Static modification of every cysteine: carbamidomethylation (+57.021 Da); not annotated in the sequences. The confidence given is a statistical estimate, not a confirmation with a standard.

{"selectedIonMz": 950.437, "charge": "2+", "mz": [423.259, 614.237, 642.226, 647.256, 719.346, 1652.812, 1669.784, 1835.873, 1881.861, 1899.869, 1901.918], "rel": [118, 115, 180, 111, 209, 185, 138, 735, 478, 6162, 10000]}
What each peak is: {"y3 +YLK": 423.259, "y13": 1669.784, "b5": 642.226, "b10²⁺": 647.256, "a5": 614.237, "parent": 1899.869}
Putative peptide: TECNHYNNIM[Oxidation]ALYLK (prob. 90%)
PTMs: oxidation on M10 | Monoisotopic mass: 1898.8655 Da | Bonds covered: 4 of 14 | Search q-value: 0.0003 | Protein's organism: Mus musculus

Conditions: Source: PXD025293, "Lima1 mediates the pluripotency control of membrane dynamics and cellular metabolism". Source species: Mus musculus. Sample details: treatment: proximity-dependent biotinylation of Lima1 interactors; extract: anti-biotin antibody enrichment of biotinylated peptides. Proteins were subjected to digestion with trypsin. The measurements were made on timsTOF Pro. Charge deconvolution was applied to those fragments whose charge was readable.